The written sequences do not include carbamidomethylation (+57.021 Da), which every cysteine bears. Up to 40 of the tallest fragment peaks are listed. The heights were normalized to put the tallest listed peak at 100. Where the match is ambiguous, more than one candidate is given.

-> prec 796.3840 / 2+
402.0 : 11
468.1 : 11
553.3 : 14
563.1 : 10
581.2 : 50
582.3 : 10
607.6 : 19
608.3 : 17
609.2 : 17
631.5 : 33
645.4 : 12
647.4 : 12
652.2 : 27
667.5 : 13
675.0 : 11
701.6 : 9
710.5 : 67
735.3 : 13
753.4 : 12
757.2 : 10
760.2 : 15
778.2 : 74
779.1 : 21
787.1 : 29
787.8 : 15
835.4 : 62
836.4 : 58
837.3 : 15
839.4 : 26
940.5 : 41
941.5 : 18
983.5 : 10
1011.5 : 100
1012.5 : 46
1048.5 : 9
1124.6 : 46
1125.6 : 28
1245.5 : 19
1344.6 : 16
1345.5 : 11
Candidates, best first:
1. GDASHLATTEFDVTK (prob. 0.99)
Precursor neutral mass: 1590.753 Da
Residues the ladder does not order: G1-D2, T9-E10, F11-D12, T14-K15
Labelled peaks: b5 = 468.1, b6-H2O = 563.1, b6 = 581.2, b6+i = 582.3, y11²⁺ = 631.5, b7 = 652.2, y12²⁺ = 675.0, y13²⁺ = 710.5, b8-H2O = 735.3, b8 = 753.4, y7 = 839.4, y8 = 940.5, y8+i = 941.5, b10 = 983.5, y9 = 1011.5, y9+i = 1012.5, y10 = 1124.6, y10+i = 1125.6, b12 = 1245.5, b13 = 1344.6, b13+i = 1345.5

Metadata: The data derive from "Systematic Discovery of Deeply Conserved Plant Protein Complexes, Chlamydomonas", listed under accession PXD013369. The sample under study is from Chlamydomonas reinhardtii. Native lysis (liquid N2 grinding, freeze-thaw, NP40 buffer, sonication) or CelLytic PN nuclear extraction; SEC (BioSep-SEC-s4000) or mixed-bed ion exchange (PolyWAX-PolyWAX-PolyCAT); trypsin digestion (SP3 or in solution); C18 desalting; 75 min topspeed CID LC-MS/MS on Orbitrap Fusion or Fusion Lumos. Digestion was done with trypsin. Fragments were measured at unit resolution, so match them within 0.5 m/z.